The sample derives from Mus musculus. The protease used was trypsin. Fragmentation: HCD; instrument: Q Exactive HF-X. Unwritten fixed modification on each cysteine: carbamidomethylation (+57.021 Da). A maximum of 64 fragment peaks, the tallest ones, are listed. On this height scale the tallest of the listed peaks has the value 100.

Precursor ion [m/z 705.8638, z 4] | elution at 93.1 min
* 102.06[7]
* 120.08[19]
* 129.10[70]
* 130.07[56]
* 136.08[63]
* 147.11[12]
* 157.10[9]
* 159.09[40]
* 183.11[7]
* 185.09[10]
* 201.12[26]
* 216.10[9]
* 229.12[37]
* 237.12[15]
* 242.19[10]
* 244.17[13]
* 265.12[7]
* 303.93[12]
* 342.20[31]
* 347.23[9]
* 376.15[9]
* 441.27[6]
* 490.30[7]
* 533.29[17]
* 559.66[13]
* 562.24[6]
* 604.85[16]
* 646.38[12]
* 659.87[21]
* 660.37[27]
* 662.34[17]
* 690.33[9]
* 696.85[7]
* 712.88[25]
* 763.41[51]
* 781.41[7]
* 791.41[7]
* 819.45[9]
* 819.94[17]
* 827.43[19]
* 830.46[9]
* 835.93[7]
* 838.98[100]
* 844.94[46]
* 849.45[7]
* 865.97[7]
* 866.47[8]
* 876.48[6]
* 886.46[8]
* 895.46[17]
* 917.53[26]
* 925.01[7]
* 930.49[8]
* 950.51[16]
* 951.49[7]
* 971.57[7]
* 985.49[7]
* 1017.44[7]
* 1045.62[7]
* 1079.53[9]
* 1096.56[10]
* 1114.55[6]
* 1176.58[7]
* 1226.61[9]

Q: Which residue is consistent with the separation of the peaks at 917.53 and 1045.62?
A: Gap: 128.09 | Match: lysine (K) | Residue mass: 128.09

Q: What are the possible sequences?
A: EVIKPYDWTYTTDYKGTLLGESLK
Confidence in the match: 99%

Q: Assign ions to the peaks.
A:
102.06 a1+
129.10 y1-H2O+
136.08 Imm-Y
147.11 y1+
159.09 Imm-W
201.12 a2+
229.12 b2+
237.12 int(TY-CO)
242.19 y2-H2O+
265.12 int(TY)
342.20 b3+
347.23 y3+
376.15 int(PYD)
533.29 y5+
604.85 y11++
646.38 y6+
690.33 b11-NH3++
712.88 y13++
763.41 y14++
827.43 b7-H2O+
835.93 y15-H2O++
844.94 y15++
886.46 y16-H2O++
895.46 y16++
917.53 y9+
1045.62 y10+
1079.53 b18-NH3++
1114.55 b9-H2O+

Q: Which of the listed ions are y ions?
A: y1, y3, y5, y6, y9, y10, y11, y13, y14, y15 and y16.

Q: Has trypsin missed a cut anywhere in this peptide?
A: The chain stayed uncut after K15, which makes 1.

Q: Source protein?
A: TIP41-like protein (Tiprl, Q8BH58), residues 103 to 126.